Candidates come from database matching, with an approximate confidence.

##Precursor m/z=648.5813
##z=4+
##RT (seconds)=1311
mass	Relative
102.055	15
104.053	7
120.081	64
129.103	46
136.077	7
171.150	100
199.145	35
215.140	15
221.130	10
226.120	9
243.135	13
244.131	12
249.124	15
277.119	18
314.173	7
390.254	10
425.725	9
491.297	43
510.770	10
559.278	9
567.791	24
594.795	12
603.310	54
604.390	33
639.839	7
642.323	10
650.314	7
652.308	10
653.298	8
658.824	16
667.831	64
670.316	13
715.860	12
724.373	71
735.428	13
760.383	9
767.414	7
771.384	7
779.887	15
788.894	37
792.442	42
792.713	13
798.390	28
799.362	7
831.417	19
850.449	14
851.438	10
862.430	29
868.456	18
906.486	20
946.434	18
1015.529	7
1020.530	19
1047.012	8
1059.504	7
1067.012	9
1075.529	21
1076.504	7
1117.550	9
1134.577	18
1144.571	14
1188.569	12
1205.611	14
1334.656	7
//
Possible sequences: {"VVDKGPNGTFELEANNNGMITSRK": "99%"}
Precursor error: +5.8 ppm | Intensity explained: 85% | Bond coverage: 17 of 23 | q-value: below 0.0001 | Protein match: Pyruvate kinase (pyk, Q728T8) | Residues: 132-155
Peaks accounted for: y4 491.297 | y6 +MI 735.428 | y7 +G 792.442 | y8 +N 906.486 | y9 +N 1020.530 | y9^2 510.770 | y10 +N 1134.577 | y10^2 567.791 | y11 +A 1205.611 | y11^2 603.310 | y12 +E 1334.656 | y12^2 667.831 | y13^2 +L 724.373 | y14^2 +E 788.894 | y15^2 +F 862.430 | y19^2 1047.012 | y20^2 +G 1075.529 | y22^3 +DK 798.390 | y23^3 +V 831.417 | b2 +VV 199.145 | b3 +D 314.173 | b8 767.414 | b9 +T 868.456 | b10 +F 1015.529 | b11 +E 1144.571 | y1-18 129.103 | y10-17 1117.550 | y10-17^2 559.278 | y11-17^2 594.795 | y12-18^2 658.824 | y13-17^2 715.860 | y14-18^2 779.887 | y20-17^2 1067.012 | b9-18 850.449 | b9-17 851.438 | b9-18^2 425.725 | a2 171.150 | int. IT 215.140 | int. TF-28 221.130 | int. EL 243.135 | int. DK 244.131 | int. TF 249.124 | int. FE 277.119 | imm. E 102.055 | imm. M 104.053 | imm. F 120.081

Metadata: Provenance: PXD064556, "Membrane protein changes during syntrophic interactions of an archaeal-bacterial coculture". Species in the dataset: Nitratidesulfovibrio vulgaris str. Hildenborough and Methanococcus maripaludis S2. The sample: material: whole cells; medium: CCMA medium, anaerobic, 37 °C; time: stationary phase. Proteins were digested with trypsin. Acquisition: HCD on Orbitrap Exploris 480.